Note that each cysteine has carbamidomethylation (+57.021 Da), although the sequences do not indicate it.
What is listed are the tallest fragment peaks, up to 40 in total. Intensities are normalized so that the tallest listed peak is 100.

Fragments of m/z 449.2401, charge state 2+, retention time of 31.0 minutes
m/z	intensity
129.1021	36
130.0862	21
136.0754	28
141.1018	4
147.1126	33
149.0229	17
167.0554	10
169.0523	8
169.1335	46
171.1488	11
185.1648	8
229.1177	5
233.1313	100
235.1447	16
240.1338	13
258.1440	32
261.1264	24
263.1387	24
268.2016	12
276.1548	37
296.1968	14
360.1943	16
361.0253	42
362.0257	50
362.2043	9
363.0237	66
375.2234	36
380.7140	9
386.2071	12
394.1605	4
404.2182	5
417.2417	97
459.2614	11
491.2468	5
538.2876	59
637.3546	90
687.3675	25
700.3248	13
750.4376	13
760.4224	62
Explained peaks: 129.1021 -> y1-H2O | 130.0862 -> y1-NH3 | 136.0754 -> Y immonium | 147.1126 -> y1 | 229.1177 -> internal VE | 233.1313 -> a2 | 235.1447 -> internal VY-CO | 258.1440 -> y2-H2O | 261.1264 -> b2 | 263.1387 -> internal VY | 276.1548 -> y2 | 296.1968 -> b3-CH4SO | 360.1943 -> b3 | 362.2043 -> internal VYV | 375.2234 -> y3 | 417.2417 -> precursor-CH4SO++ | 459.2614 -> b4-CH4SO | 491.2468 -> internal VYVE | 538.2876 -> y4 | 637.3546 -> y5 | 687.3675 -> b6-CH4SO | 750.4376 -> y6
Putative IDs:
- M[Oxidation]IVYVEK	99%
Error: -2.3 ppm; Bonds covered: 6 of 6; Source protein: NAD kinase (NADK, O95544); Position in protein: 134-140; Measured neutral mass: 896.466 Da

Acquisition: organism=Homo sapiens. Dissociation method: HCD.